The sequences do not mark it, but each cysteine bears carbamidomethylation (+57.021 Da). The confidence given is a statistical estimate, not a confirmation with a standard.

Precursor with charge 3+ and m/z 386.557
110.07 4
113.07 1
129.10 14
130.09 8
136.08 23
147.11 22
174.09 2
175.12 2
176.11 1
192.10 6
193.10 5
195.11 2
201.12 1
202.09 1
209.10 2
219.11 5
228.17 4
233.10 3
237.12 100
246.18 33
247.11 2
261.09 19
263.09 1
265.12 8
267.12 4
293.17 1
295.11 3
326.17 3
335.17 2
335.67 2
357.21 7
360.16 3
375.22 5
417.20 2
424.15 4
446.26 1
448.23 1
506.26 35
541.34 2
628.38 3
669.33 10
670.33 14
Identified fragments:
175.12,y1 +R
541.34,y5
628.38,y6 +S
209.10,b2 +HA
417.20,b4 +AH
110.07,imm H
Best candidate: HAAHLSGVPLR, 0.80 or ILGRDLDEVK, 0.10
The evidence is split between these peptides.

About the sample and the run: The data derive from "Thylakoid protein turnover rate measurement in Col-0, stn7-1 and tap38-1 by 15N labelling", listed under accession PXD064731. Source species: Arabidopsis thaliana. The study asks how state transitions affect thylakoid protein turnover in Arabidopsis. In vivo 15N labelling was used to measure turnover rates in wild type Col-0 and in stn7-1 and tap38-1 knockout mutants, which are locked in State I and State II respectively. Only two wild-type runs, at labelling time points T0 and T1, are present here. Experimental condition: strain: Col-0; genotype: wild type; treatment: 15N metabolic labelling. The protease here was trypsin. Instrument used: Orbitrap Exploris 240. Fragmentation used: HCD.